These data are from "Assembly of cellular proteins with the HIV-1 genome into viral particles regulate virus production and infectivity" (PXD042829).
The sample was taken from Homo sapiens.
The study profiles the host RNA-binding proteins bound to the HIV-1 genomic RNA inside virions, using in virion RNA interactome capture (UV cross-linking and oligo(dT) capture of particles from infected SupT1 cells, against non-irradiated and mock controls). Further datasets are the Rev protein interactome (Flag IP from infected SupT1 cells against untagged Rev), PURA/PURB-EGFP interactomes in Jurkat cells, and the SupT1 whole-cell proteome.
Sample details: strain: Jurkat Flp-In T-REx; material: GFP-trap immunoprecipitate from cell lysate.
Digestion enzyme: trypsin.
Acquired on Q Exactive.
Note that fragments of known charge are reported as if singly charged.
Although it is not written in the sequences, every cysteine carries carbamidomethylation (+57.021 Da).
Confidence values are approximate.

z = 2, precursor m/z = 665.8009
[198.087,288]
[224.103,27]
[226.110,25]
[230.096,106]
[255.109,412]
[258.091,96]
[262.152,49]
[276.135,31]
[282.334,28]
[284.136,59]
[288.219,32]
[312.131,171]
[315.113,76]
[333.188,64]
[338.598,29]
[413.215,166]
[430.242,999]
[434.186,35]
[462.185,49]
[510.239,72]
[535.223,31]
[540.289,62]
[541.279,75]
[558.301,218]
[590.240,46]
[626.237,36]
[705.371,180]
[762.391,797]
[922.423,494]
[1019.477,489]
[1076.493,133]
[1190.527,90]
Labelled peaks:
430.242	y4
762.391	y7
922.423	y8
1019.477	y9
255.109	b4
198.087	b3
558.301	y5
705.371	y6
312.131	b5
413.215	y4-NH3
1076.493	y10
230.096	PC-CO internal
258.091	PC internal
1190.527	y12
315.113	GPC internal
541.279	y5-NH3
510.239	y9++
333.188	y3
540.289	y5-H2O
284.136	a5
462.185	PCGF internal
262.152	y2
590.240	PCGFQ internal
626.237	b8
276.135	FQ internal
Peptide call: (+26)-GGGGGPCGFQPASR
Probability: 90%
Modifications: an acetaldehyde adduct on the N-terminus; Mass error: -0.9 ppm; Intensity explained: 96%; Cleavages seen: 11 of 13; Protein match: Transcriptional regulator protein Pur-beta (PURB, Q96QR8); Neutral mass: 1329.587 Da